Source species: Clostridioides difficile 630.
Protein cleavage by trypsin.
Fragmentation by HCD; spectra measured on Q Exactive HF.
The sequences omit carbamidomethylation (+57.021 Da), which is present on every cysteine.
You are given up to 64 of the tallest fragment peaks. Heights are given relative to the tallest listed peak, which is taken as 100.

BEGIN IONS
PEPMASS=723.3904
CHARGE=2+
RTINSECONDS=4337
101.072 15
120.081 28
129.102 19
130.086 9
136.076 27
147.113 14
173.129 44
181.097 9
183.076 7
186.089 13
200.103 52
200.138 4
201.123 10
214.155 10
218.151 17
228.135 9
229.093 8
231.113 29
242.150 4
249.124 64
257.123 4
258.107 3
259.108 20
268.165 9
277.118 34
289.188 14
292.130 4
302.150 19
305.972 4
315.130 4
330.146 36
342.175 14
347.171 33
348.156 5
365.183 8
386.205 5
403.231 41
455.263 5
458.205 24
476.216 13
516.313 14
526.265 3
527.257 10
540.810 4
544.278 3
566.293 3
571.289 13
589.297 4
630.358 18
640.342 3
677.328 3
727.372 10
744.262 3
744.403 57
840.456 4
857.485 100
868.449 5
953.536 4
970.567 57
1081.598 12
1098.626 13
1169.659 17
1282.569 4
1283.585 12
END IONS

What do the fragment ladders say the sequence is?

Precursor neutral mass is 1444.766 Da (m/z 723.3904, charge state 2+).

y ions in order from the C-terminus, measured from water plus a proton (19.018):
y1 147.113: +128.095 = K
y2 218.151: +71.038 = A
y3 289.188: +71.037 = A
y4 403.231: +114.043 = N
y5 516.313: +113.082 = L/I
y6 630.358: +114.045 = N
y7 744.403: +114.045 = N
y8 857.485: +113.082 = L/I
y9 970.567: +113.082 = L/I
y10 1098.626: +128.059 = Q
y11 1169.659: +71.033 = A
End of the y ladder to MH+: 276.11 = a gap, perhaps E + F

b ions in order from the N-terminus, measured from a proton (1.007):
b2 277.118: +276.111 = a gap, perhaps E + F
b3 348.156: +71.038 = A
b4 476.216: +128.060 = Q
b5 589.297: +113.081 = L/I

These singly charged ions give only part of the sequence: {276.111}AQLLNNLNAAK. L stands for leucine or isoleucine, which have the same mass.

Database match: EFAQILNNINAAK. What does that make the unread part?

The gap of 276.111 is EF, calculated 276.111.
Peptide mass: 1444.767 Da (calculated).

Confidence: secure
Assignments: 101.072 is immonium Q, 120.081 is immonium F, 129.102 is y1-H2O, 130.086 is y1-NH3, 147.113 is y1, 186.089 is int(NA), 200.103 is int(AQ), 200.138 is y2-H2O, 201.123 is y2-NH3, 214.155 is int(QI-CO), 218.151 is y2, 228.135 is int(LN), 229.093 is int(NN), 242.150 is int(QI), 249.124 is a2, 257.123 is int(NAA), 259.108 is b2-H2O, 277.118 is b2, 289.188 is y3, 330.146 is b3-H2O, 342.175 is int(LNN), 347.171 is int(FAQ), 348.156 is b3, 386.205 is y4-NH3, 403.231 is y4, 455.263 is int(ILNN), 458.205 is b4-H2O, 476.216 is b4, 516.313 is y5, 571.289 is b5-H2O, 589.297 is b5, 630.358 is y6, 727.372 is y7-NH3, 744.403 is y7, 840.456 is y8-NH3, 857.485 is y8, 953.536 is y9-NH3, 970.567 is y9, 1081.598 is y10-NH3, 1098.626 is y10, 1169.659 is y11